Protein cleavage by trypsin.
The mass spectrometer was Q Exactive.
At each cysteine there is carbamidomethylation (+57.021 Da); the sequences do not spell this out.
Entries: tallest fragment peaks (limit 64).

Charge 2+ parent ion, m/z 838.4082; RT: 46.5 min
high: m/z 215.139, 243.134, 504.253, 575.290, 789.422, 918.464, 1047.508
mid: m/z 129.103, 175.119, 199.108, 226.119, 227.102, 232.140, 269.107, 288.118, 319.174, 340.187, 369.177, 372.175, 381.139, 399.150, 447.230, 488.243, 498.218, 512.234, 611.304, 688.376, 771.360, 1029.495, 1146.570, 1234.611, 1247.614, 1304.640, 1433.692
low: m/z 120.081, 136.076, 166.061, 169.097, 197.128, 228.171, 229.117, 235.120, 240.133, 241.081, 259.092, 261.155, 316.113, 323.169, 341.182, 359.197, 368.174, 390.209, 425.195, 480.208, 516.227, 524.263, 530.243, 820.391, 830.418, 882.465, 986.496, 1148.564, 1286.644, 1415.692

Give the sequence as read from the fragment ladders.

The uncharged mass of the precursor at m/z 838.4082 (2+) is 1674.802 Da.

y ladder, starting at 19.018 for water plus a proton, read from the C-terminus:
y1 175.119: +156.101 = R
y2 232.140: +57.021 = G
y3 319.174: +87.034 = S
y4 390.209: +71.035 = A
y5 447.230: +57.021 = G
y6 504.253: +57.023 = G
y7 575.290: +71.037 = A
y8 688.376: +113.086 = L/I
y9 789.422: +101.046 = T
y10 918.464: +129.042 = E
y11 1047.508: +129.044 = E
y12 1146.570: +99.062 = V
y13 1247.614: +101.044 = T
y14 1304.640: +57.026 = G
y15 1433.692: +129.052 = E
Last y -> MH+ (whole peptide): 242.12 = a mass that would fit E + L/I, or N + Q

With a proton (1.007) as the starting point, the b ladder from the N-terminus reads:
b2 243.134: +242.127 = a mass that would fit E + L/I, or K + N
b3 372.175: +129.041 = E
b5 530.243: +158.068 = a mass that would fit A + S, or G + T

The steps fix [gap 242.127]EGTVEETLAGGASGR, where a mass stands for residues that they leave open. Mass does not tell L from I, so L stands for either.

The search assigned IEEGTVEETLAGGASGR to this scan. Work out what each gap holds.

The gap of 242.127 is IE, calculated 242.127.
Calculated mass 1674.806 Da; observed 1674.802 Da.

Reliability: near certain
Marked peaks:
- 175.119: y(1)
- 215.139: a(2)
- 229.117: internal-VE
- 232.140: y(2)
- 241.081: internal-EE-H2O
- 243.134: b(2)
- 259.092: internal-EE
- 288.118: internal-EGT
- 316.113: internal-EEG
- 319.174: y(3)
- 372.175: b(3)
- 390.209: y(4)
- 447.230: y(5)
- 504.253: y(6)
- 512.234: b(5)-H2O
- 524.263: y(11)++
- 530.243: b(5)
- 575.290: y(7)
- 611.304: b(6)-H2O
- 688.376: y(8)
- 789.422: y(9)
- 918.464: y(10)
- 1029.495: y(11)-H2O
- 1047.508: y(11)
- 1146.570: y(12)
- 1247.614: y(13)
- 1286.644: y(14)-H2O
- 1304.640: y(14)
- 1415.692: y(15)-H2O
- 1433.692: y(15)